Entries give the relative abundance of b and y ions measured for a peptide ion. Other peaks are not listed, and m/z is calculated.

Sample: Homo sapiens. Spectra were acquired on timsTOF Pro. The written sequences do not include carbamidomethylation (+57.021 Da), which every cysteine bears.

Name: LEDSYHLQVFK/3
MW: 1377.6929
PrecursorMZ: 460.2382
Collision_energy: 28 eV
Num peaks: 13
294.181 434 y2
358.161 558 b3
386.229 999 y6++
393.250 365 y3
467.761 765 y7++
521.308 269 y4
568.790 840 y9++
633.312 606 y10++
634.392 413 y5
745.315 441 b6
771.451 296 y6
934.515 634 y7
1021.547 503 y8

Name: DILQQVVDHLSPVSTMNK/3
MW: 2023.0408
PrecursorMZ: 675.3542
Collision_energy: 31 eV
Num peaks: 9
580.276 609 y5
713.872 909 y13++
776.397 420 y7
777.901 999 y14++
863.429 509 y8
882.453 879 b16++
898.472 90 y16++
976.513 430 y9
1248.658 300 b11

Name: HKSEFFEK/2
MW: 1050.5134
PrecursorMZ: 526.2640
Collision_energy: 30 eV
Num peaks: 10
266.161 682 b2
423.224 999 y3
482.236 420 b4
570.292 613 y4
629.304 613 b5
699.335 145 y5
776.373 620 b6
786.367 145 y6
905.415 544 b7
914.462 338 y7

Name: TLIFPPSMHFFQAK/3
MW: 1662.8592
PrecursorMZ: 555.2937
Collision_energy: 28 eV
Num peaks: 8
493.277 705 y4
498.242 805 y8++
546.768 999 y9++
595.295 833 y10++
777.404 233 y6
908.445 466 y7
995.477 344 y8
1092.530 244 y9

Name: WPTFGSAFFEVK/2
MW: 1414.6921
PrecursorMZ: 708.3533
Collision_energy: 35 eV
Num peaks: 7
375.224 538 y3
522.292 643 y4
740.398 346 y6
884.451 509 y8
1031.520 999 y9
1132.567 509 y10
1229.620 471 y11

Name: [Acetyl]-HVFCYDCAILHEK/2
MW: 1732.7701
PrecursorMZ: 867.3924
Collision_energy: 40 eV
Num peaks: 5
413.214 999 y3
526.298 765 y4
639.382 648 y5
710.420 378 y6
1148.541 225 y9

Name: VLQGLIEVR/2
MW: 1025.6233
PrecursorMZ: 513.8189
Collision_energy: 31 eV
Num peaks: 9
398.240 423 b4
403.230 686 y3
511.324 423 b5
516.314 324 y4
629.398 357 y5
686.420 999 y6
753.451 121 b7
814.478 818 y7
927.562 368 y8

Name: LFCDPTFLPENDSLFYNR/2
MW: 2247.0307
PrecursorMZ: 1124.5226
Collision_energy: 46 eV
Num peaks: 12
421.190 560 b3
536.217 715 b4
599.294 620 y4
712.378 999 y5
734.318 629 b6
881.386 413 b7
914.437 491 y7
994.470 896 b8
1028.480 422 y8
1254.575 637 y10
1367.659 465 y11
1514.727 310 y12

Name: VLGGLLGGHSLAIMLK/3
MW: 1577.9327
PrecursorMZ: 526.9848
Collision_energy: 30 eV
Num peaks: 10
327.203 457 b4
504.321 356 y4
513.792 937 y10++
575.359 51 y5
683.897 999 y14++
688.443 310 y6
775.475 841 y7
969.555 525 y9
1026.576 412 y10
1139.661 649 y11

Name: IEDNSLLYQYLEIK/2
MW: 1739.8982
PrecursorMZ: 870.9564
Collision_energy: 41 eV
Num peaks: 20
243.134 254 b2
260.197 442 y2
358.161 463 b3
389.239 201 y3
472.204 205 b4
502.324 393 y4
559.236 246 b5
665.387 217 y5
672.320 352 b6
785.404 274 b7
793.445 344 y6
956.509 999 y7
1069.593 446 y8
1182.677 725 y9
1239.589 115 b10
1269.709 225 y10
1352.673 41 b11
1481.716 270 b12
1498.779 266 y12
1627.821 156 y13

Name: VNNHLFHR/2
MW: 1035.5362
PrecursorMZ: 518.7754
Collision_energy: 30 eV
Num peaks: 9
312.178 626 y2
328.162 547 b3
459.246 999 y3
465.220 327 b4
572.330 615 y4
578.305 519 b5
709.389 700 y5
823.432 372 y6
937.475 485 y7

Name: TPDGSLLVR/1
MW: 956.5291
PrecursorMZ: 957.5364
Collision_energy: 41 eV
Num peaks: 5
458.188 824 b5
571.272 514 b6
644.409 882 y6
759.436 999 y7
783.425 989 b8

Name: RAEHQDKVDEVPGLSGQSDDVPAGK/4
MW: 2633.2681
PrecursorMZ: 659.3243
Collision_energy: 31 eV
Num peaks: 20
372.224 639 y4
433.217 985 b7++
487.233 999 y10++
540.265 707 b9++
586.320 822 y6
604.786 734 b10++
654.321 700 b11++
731.358 965 b13++
737.333 564 b6
787.900 584 b14++
788.378 435 y8
831.416 652 b15++
916.437 340 y9
923.956 734 b17++
964.496 306 b8
967.472 856 b18++
973.458 408 y10
1082.499 387 b20++
1173.575 353 y12
1307.634 150 b11